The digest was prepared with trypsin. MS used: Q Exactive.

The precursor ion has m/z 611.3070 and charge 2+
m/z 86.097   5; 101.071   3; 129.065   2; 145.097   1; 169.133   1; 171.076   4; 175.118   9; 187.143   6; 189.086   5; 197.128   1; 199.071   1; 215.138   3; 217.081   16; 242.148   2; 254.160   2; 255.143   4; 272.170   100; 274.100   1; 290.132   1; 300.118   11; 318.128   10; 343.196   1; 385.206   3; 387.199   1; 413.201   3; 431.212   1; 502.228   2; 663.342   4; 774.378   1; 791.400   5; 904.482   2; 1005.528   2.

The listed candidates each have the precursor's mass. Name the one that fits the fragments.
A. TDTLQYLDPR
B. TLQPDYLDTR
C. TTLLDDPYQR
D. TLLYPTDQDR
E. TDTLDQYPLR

A, peptide TDTLQYLDPR.

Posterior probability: 99%
Matched peaks:
mz,ion
175.118,y1
272.170,y2
387.199,y3
663.342,y5
791.400,y6
904.482,y7
1005.528,y8
217.081,b2
318.128,b3
431.212,b4
254.160,y2-H2O
255.143,y2-NH3
774.378,y6-NH3
199.071,b2-H2O
300.118,b3-H2O
413.201,b4-H2O
189.086,a2
290.132,a3
187.143,int TL-CO
197.128,int TL-H2O
215.138,int TL
242.148,int LQ
343.196,int TLQ
86.097,immonium L/I
101.071,immonium Q